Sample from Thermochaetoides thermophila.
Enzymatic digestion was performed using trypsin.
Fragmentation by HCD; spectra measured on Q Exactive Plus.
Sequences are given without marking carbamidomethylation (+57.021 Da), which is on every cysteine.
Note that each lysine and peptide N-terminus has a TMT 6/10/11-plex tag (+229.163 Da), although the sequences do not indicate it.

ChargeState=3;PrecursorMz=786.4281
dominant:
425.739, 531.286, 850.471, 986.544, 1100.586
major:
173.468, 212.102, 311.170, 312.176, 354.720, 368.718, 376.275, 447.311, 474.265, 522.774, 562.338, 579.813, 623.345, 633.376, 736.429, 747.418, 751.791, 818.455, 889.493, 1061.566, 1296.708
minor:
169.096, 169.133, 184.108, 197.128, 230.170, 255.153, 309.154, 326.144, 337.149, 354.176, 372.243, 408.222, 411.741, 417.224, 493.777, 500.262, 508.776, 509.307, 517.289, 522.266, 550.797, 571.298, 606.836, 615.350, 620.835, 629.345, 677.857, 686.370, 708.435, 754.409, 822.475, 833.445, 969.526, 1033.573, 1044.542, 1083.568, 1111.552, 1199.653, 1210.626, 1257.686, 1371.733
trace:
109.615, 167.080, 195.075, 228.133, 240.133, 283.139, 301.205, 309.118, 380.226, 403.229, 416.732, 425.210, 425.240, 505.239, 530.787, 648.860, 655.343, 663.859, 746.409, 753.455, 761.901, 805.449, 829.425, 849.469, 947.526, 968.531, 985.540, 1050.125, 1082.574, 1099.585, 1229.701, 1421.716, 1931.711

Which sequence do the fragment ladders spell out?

Precursor neutral mass is 2356.262 Da (m/z 786.4281, charge state 3+).

Start at 19.018 (water plus a proton) and follow the y series from the C-terminus:
y1 376.275: +357.257 = K(+229.16)
y2 447.311: +71.036 = A
y3 562.338: +115.027 = D
y4 633.376: +71.038 = A
y5 747.418: +114.042 = N
y6 818.455: +71.037 = A
y7 889.493: +71.038 = A
y8 986.544: +97.051 = P
y9 1100.586: +114.042 = N
y10 1199.653: +99.067 = V
y11 1296.708: +97.055 = P
Subtracting the last y ion from MH+: 1060.56 = a gap that this step does not resolve

b series (read from the N-terminus; start 1.007, a proton):
b1 301.205: +300.198 = A with the terminal +229.16
b2 372.243: +71.038 = A
b3 509.307: +137.064 = H
b4 623.345: +114.038 = N
b5 736.429: +113.084 = L/I
b6 850.471: +114.042 = N
b7 947.526: +97.055 = P
b8 1061.566: +114.040 = N
b10 1257.686: +196.120 = a gap (could be P + V, in either order)
b11 1371.733: +114.047 = N

Peptide match AAHNINPNPVNPAANADAK; calc. mass 2356.265 Da. Caveat: nothing in these steps tells L from I.

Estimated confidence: 99%
Identified fragments:
int PA: 169.096
int PV-CO: 169.133
int NP-CO: 184.108
int PV: 197.128
int NP: 212.102
int NI: 228.133
cleaved tag: 230.170
int PAA: 240.133
b(3)++: 255.153
int NPA: 283.139
b(1): 301.205
int PNP: 309.154
int NPV: 311.170
b(4)++: 312.176
int NPN: 326.144
int NPAA: 354.176
b(5)++: 368.718
b(2): 372.243
y(1): 376.275
int PNPV: 408.222
b(6)-H2O++: 416.732
b(6)-NH3++: 417.224
int NPVN: 425.210
b(6)++: 425.739
y(2): 447.311
b(7)++: 474.265
y(8)++: 493.777
b(3): 509.307
int PNPVN: 522.266
b(8)-NH3++: 522.774
b(8)++: 531.286
y(9)++: 550.797
y(3): 562.338
b(9)-NH3++: 571.298
b(9)++: 579.813
b(10)-NH3++: 620.835
b(4): 623.345
b(10)++: 629.345
y(4): 633.376
y(11)++: 648.860
b(11)-NH3++: 677.857
b(11)++: 686.370
a(5): 708.435
b(5): 736.429
y(5): 747.418
y(13)++: 754.409
b(13)-NH3++: 761.901
y(6): 818.455
a(6): 822.475
b(6)-NH3: 833.445
b(6): 850.471
y(7): 889.493
b(7): 947.526
y(8)-H2O: 968.531
y(8)-NH3: 969.526
y(8): 986.544
a(8): 1033.573
b(8)-NH3: 1044.542
b(8): 1061.566
y(9)-H2O: 1082.574
y(9)-NH3: 1083.568
y(9): 1100.586
y(10): 1199.653
b(10): 1257.686
y(11): 1296.708
b(11): 1371.733